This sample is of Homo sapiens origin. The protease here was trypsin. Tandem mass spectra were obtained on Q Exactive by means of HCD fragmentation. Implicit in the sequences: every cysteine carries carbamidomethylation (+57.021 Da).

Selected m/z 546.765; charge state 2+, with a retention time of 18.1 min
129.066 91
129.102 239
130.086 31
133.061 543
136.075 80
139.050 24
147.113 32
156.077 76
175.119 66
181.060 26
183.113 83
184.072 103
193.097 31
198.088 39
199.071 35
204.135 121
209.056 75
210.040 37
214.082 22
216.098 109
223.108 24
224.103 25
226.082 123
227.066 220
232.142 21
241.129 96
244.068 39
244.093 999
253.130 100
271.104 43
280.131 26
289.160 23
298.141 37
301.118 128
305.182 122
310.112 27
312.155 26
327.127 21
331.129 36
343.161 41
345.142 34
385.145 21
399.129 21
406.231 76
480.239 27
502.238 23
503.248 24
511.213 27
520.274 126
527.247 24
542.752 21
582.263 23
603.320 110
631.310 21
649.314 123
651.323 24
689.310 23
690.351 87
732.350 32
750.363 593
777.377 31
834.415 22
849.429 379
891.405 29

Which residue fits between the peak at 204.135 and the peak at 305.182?
Measured gap 101.047 versus residue mass 101.048: a match to threonine (T).

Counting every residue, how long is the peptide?
The peptide has 10 residues.

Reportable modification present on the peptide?
No, there is none to report.

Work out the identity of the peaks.
147.113 -> y1 +K | 204.135 -> y2 +G | 305.182 -> y3 +T | 406.231 -> y4 +T | 520.274 -> y5 +N | 649.314 -> y6 +E | 750.363 -> y7 +T | 849.429 -> y8 +V | 244.093 -> b2 +DQ | 343.161 -> b3 +V | 129.102 -> y1-H2O | 130.086 -> y1-NH3 | 503.248 -> y5-NH3 | 631.310 -> y6-H2O | 732.350 -> y7-H2O | 480.239 -> y9-H2O^2+ | 226.082 -> b2-H2O | 227.066 -> b2-NH3 | 216.098 -> a2 | 327.127 -> internal TEN-H2O | 345.142 -> internal TEN

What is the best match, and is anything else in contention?
DQVTENTTGK
P(correct): 99%

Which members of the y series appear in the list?
y1, y2, y3, y4, y5, y6, y7 and y8.